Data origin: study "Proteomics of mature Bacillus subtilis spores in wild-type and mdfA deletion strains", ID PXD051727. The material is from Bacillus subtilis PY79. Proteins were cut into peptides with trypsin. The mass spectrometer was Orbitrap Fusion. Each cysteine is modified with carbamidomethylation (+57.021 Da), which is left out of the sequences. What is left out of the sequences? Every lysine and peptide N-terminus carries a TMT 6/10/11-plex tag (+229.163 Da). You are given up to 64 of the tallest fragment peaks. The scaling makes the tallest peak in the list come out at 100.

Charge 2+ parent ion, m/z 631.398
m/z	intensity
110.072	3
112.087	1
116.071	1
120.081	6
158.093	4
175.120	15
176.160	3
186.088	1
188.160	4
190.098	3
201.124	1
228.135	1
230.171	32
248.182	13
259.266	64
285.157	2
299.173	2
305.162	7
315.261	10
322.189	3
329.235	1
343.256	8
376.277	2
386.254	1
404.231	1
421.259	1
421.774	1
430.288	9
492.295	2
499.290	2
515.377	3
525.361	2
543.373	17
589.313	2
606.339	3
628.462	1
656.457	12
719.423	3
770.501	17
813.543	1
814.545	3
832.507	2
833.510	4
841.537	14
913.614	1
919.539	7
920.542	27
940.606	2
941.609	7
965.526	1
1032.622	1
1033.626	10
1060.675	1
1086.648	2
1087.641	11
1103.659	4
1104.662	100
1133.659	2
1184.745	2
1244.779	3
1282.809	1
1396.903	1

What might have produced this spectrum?
ISLINAVFR
Match probability: 99%

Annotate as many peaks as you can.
{"imm(R-17)": 112.087, "imm(F)": 120.081, "y1-17": 158.093, "y1": 175.120, "tag ion": 230.171, "int. NAV": 285.157, "int. INA": 299.173, "y2-17": 305.162, "a1": 315.261, "y2": 322.189, "b1": 343.256, "y3-17": 404.231, "y3": 421.259, "b2": 430.288, "y4": 492.295, "a3": 515.377, "b3-18": 525.361, "b3": 543.373, "y5-17": 589.313, "y5": 606.339, "a4": 628.462, "b4": 656.457, "y6": 719.423, "b5": 770.501, "a6": 813.543, "y7": 832.507, "b6": 841.537, "y8": 919.539, "b7": 940.606}

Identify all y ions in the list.
y1, y2, y3, y4, y5, y6, y7 and y8.